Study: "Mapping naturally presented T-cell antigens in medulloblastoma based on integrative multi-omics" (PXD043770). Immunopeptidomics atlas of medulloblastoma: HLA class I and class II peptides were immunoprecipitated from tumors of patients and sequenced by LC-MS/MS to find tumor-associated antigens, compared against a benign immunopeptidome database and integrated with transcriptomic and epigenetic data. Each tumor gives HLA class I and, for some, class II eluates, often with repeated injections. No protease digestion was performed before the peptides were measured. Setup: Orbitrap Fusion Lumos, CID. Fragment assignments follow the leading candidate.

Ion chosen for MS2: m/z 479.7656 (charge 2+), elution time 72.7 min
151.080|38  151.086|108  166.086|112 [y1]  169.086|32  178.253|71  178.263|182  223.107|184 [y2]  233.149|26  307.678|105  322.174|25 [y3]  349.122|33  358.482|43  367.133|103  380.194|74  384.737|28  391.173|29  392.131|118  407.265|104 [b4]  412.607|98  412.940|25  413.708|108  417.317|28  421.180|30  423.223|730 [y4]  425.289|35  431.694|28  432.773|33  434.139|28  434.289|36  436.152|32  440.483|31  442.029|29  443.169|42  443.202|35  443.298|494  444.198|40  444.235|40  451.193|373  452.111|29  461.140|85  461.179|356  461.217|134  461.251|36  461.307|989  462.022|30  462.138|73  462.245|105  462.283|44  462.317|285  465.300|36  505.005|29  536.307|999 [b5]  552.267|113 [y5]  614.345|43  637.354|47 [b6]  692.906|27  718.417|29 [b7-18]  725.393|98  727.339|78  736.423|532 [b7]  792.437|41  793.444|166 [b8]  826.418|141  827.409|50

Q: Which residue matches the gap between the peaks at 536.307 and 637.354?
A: Spacing 101.047 -> threonine (T), residue mass 101.048.

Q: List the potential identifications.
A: LPPVETVGF - 99%

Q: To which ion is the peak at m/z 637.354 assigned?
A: That peak, m/z 637.354, is b6: the first 6 residues (LPPVET), charge 1+.

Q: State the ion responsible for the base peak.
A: m/z 536.307 = b5; the first 5 residues (LPPVE), charge 1+.

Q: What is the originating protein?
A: U5 small nuclear ribonucleoprotein TSSC4 (TSSC4, Q9Y5U2), residues 296 to 304.